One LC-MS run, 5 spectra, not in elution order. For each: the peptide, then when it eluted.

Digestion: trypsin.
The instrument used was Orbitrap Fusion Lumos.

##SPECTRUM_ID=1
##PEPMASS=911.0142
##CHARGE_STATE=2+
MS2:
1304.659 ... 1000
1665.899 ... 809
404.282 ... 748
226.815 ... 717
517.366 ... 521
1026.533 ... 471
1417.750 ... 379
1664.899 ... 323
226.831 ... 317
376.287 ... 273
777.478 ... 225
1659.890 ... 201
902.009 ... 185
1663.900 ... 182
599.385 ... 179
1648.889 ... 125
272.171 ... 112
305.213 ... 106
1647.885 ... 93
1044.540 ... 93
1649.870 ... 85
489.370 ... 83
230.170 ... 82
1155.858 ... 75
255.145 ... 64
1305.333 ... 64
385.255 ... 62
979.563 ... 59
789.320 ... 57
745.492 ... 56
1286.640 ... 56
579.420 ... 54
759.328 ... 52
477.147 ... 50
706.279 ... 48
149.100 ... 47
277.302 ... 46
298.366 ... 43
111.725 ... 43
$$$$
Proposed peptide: [TMTpro]-VIPYW[Oxidation]NETILPR, fairly high
Identified fragments: y2-17 (255.145), y2 (272.171), tag ion (305.213), a1 (376.287), y3 (385.255), b1 (404.282), a2 (489.370), b2 (517.366), y5 (599.385), internal PYW[Oxidation]NE (706.279), b4 (777.478), precursor-18^2+ (902.009), b5 (979.563), y8-18 (1026.533), y8 (1044.540), y10-18 (1286.640), y10 (1304.659), y11 (1417.750)
Retention time: 79.1 min

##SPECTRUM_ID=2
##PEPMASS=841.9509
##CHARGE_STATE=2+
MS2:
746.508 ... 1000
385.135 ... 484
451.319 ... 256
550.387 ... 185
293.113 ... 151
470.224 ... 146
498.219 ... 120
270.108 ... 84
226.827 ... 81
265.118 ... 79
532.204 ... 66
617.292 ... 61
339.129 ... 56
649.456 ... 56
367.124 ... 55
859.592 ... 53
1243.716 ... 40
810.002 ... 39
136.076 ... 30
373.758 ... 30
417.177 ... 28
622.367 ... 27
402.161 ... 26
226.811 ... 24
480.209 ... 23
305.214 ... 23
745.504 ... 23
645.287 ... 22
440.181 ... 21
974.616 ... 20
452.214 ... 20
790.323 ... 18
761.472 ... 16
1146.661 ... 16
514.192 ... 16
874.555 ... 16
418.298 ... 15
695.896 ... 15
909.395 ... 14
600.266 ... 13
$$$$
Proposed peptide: YEFPGDDIPVVK[TMTpro], high
Identified fragments: immonium Y (136.076), a2 (265.118), internal PGD (270.108), b2 (293.113), tag ion (305.214), internal PGDD (385.135), internal FPGD (417.177), b3 (440.181), y1 (451.319), internal PGDDI (498.219), y2 (550.387), y9^2+ (622.367), y3 (649.456), y10^2+ (695.896), y4 (746.508), y5 (859.592), y6 (974.616), y8 (1146.661), y9 (1243.716)
Retention time: 74.7 min

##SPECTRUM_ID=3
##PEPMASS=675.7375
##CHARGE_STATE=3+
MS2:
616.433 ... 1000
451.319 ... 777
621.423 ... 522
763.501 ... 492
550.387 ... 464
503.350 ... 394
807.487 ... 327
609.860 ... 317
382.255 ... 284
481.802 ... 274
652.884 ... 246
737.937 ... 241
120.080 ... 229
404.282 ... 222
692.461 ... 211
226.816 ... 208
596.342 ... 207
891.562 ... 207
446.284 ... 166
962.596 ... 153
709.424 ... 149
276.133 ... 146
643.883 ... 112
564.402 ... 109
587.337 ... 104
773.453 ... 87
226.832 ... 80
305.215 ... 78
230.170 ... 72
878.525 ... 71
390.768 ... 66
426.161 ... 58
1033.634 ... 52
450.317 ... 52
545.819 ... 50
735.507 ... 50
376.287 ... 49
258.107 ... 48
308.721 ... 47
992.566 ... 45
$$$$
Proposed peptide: [TMTpro]-VVLFQAANAN[Deamidated]AAVK[TMTpro], high
Identified fragments: immonium F (120.080), internal AN[Deamidated]A (258.107), internal FQ (276.133), tag ion (305.215), a1 (376.287), b1 (404.282), y1 (451.319), b2 (503.350), y2 (550.387), b3 (616.433), y3 (621.423), y4 (692.461), a4 (735.507), b4 (763.501), y5 (807.487), y6 (878.525), b5 (891.562), b6 (962.596), y7 (992.566), b7 (1033.634)
Retention time: 76.9 min

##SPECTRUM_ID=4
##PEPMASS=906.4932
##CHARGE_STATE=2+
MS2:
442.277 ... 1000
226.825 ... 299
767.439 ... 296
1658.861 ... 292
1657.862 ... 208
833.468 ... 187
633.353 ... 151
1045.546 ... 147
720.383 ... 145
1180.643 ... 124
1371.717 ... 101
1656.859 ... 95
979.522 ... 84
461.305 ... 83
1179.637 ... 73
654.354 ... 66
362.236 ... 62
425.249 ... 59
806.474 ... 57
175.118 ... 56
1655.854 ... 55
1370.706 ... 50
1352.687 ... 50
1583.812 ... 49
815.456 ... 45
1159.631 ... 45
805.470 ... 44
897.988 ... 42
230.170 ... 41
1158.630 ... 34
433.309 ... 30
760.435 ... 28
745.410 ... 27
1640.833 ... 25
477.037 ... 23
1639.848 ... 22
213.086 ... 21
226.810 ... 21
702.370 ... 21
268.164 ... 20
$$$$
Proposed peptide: [TMTpro]-GVGN[Deamidated]SIPDIPDPVAR, high
Identified fragments: y1 (175.118), internal PD (213.086), internal PVA (268.164), b1 (362.236), y4-17 (425.249), a2 (433.309), y4 (442.277), b2 (461.305), b4 (633.353), y6 (654.354), b5-18 (702.370), b5 (720.383), y7 (767.439), a6 (805.470), b6-18 (815.456), b6 (833.468), precursor-17^2+ (897.988), y9 (979.522), b8 (1045.546), b9 (1158.630), b9 isotope (1159.631), y11 (1179.637), b11 (1370.706)
Retention time: 72.1 min

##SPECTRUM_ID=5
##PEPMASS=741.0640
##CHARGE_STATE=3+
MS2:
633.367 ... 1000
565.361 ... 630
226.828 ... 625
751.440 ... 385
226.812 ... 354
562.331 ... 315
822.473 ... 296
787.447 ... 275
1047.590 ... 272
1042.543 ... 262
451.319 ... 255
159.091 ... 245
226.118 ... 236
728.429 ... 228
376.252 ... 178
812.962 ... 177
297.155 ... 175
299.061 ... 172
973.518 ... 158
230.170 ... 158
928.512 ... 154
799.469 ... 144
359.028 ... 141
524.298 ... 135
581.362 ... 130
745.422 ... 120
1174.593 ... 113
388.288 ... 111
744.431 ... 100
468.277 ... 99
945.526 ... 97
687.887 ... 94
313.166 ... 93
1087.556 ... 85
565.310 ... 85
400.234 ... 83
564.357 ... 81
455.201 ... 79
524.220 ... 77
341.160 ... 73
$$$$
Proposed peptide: [TMTpro]-AWAPGWNSPQAWNK[TMTpro], high
Identified fragments: immonium W (159.091), internal PQ (226.118), internal PQA (297.155), internal PGW (341.160), b1 (376.252), y1 (451.319), internal PGWN (455.201), y6^2+ (524.298), b2 (562.331), y2 (565.361), b3 (633.367), y3 (751.440), b5 (787.447), y4 (822.473), a6 (945.526), b6 (973.518), y6 (1047.590), b7 (1087.556), b8 (1174.593)
Retention time: 78.1 min